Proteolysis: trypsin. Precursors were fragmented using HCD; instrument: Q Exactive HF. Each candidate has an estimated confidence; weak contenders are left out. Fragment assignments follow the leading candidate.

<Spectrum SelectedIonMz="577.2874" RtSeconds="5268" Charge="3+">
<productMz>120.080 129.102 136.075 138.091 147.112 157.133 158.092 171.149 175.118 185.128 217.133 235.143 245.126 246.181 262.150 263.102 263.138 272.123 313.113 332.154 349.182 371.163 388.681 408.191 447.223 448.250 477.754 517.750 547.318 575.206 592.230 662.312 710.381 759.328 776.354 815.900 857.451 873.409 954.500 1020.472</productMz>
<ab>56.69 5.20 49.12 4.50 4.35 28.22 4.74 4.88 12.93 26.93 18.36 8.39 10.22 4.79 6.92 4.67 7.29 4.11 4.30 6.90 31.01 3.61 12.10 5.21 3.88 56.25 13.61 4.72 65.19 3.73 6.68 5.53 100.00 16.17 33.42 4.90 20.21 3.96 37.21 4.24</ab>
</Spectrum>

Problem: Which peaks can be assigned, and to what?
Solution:
* 710.381 = y6+
* 547.318 = y5+
* 120.080 = immonium F
* 448.250 = y4+
* 136.075 = immonium Y
* 954.500 = y8+
* 776.354 = b7+
* 349.182 = y3+
* 157.133 = a2+
* 185.128 = b2+
* 857.451 = y7+
* 759.328 = b7-NH3+
* 477.754 = y8++
* 175.118 = y1+
* 245.126 = y2-NH3+
* 235.143 = int(YV-CO)
* 263.138 = int(YV)
* 262.150 = y2+
* 332.154 = y3-NH3+
* 662.312 = b6+
* 408.191 = int(PFY)
* 158.092 = y1-NH3+
* 263.102 = int(FD)
* 1020.472 = b9+
* 873.409 = b8+
* 447.223 = b4+

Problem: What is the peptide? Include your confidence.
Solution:
1. LAFDTNNPFYVVSSR	99%